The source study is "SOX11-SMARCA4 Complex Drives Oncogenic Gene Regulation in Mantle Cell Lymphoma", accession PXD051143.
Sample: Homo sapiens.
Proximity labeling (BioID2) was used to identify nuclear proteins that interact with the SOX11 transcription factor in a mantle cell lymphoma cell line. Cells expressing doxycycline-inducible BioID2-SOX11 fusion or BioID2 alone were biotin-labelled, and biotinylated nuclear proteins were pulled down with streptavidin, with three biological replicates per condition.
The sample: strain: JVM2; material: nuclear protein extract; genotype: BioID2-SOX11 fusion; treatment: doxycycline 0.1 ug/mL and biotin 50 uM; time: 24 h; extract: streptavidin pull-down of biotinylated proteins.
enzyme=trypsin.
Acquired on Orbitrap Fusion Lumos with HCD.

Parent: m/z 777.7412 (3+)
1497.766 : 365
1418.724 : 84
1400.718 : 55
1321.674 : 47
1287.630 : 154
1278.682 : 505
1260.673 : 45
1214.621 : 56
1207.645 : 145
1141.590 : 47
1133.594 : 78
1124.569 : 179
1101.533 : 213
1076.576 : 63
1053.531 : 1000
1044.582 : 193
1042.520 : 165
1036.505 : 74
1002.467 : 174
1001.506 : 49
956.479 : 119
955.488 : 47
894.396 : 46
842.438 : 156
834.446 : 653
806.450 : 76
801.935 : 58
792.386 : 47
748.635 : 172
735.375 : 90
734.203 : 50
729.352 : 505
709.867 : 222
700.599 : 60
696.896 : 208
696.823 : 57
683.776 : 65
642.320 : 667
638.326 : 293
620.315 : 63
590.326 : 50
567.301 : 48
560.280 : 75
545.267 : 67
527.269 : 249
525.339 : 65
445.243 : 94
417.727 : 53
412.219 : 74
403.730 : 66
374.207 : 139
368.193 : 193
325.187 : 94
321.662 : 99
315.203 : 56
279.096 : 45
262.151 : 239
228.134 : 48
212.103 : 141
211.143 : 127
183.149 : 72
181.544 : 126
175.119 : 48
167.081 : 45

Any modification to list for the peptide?
No, none to report.

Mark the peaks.
y1 +R (175.119) | y2 +S (262.151) | y5 +PAD (545.267) | y6 +P (642.320) | y6++ (321.662) | y7 +S (729.352) | y8 +L (842.438) | y9 +N (956.479) | y10 +P (1053.531) | y10++ (527.269) | y11 +A (1124.569) | y12 +Y (1287.630) | y13 +L (1400.718) | y14 +P (1497.766) | b6 (638.326) | b7 +P (735.375) | b7++ (368.193) | b8 +V (834.446) | b8++ (417.727) | b10 +PL (1044.582) | b11 +Y (1207.645) | b12 +A (1278.682) | b15++ +PNL (801.935) | y10-NH3 (1036.505) | b6-H2O (620.315) | b12-H2O (1260.673) | a8 (806.450) | int PL-CO (183.149) | int PL (211.143) | int NP (212.103) | int NL (228.134) | int PNL (325.187) | int PLY (374.207) | int PNLS (412.219) | int PLYA (445.243)

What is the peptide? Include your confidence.
VLHSSNPVPLYAPNLSPPADSR, 0.99